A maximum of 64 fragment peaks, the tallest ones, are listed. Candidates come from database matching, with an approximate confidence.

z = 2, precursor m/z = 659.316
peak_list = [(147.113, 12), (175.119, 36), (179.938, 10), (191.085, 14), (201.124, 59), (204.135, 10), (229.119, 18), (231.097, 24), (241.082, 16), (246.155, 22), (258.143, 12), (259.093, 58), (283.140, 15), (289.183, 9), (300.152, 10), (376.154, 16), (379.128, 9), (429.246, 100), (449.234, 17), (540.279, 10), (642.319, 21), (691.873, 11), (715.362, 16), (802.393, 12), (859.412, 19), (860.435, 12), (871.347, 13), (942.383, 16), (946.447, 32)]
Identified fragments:
147.113 → y1
429.246 → y5
715.362 → y8
802.393 → y9
859.412 → y10
946.447 → y11
259.093 → b2
201.124 → y2-NH3
258.143 → y3-NH3
540.279 → y6-NH3
241.082 → b2-H2O
231.097 → a2
Leading candidate: EEISGSGTQPGGAK
Match confidence: near certain
Competing matches: none in contention
Elemental formula: C53H88N16O23; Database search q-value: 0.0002

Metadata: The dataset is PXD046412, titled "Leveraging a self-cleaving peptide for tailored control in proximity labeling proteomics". Sample origin: Homo sapiens. Sample conditions: material: cells; extract: streptavidin pull-down of biotinylated proteins. Proteins were subjected to digestion with trypsin. Tandem mass spectra were obtained on Q Exactive HF. Peaks come from MaxQuant's processed lists, in which most multiply charged fragments are given as 1+.